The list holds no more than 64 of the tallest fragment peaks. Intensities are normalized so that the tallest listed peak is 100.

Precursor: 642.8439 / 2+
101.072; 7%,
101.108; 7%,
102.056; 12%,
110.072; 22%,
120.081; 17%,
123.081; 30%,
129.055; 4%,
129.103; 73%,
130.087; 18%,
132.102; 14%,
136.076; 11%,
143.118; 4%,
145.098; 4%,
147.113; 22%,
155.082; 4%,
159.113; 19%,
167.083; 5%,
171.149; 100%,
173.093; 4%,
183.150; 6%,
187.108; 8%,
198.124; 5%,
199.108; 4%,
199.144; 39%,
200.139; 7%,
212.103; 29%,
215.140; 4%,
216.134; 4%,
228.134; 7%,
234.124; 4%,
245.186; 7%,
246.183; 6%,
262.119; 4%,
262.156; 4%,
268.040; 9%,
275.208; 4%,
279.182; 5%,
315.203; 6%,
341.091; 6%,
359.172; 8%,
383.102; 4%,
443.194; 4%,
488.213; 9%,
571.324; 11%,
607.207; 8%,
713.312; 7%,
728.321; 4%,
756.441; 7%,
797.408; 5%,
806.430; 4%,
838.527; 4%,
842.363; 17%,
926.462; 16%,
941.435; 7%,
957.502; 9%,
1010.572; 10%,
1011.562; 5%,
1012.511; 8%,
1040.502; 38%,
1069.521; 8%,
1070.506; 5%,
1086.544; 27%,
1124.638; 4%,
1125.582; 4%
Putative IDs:
1. VVESRPEENLL (confidence 99%)
Mods: none
Molecular formula: C55H93N15O20
Monoisotopic mass: 1283.6721 Da
Bonds covered: 6 of 10
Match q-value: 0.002
Neutral mass: 1283.673 Da
Residues whose order the peaks leave open: S4-R5, P6-E8
Labelled peaks: 132.10 y1; 245.19 y2; 957.50 y8; 1086.54 y9; 199.14 b2; 571.32 b5; 926.46 b8; 1040.50 b9; 1069.52 y9-NH3; 171.15 a2; 1012.51 a9; 102.06 immonium E

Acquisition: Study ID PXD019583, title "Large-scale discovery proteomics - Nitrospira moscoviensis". The sample was obtained from Nitrospira moscoviensis. Experimental condition: strain: M-1; genome: NZ_CP011801.1; material: cells; medium: NOB mineral salts medium with nitrite; setting: membrane bioreactor, steady state; extract: membrane protein fraction (DDM solubilised). Digestion: trypsin. Spectra were acquired on Q Exactive.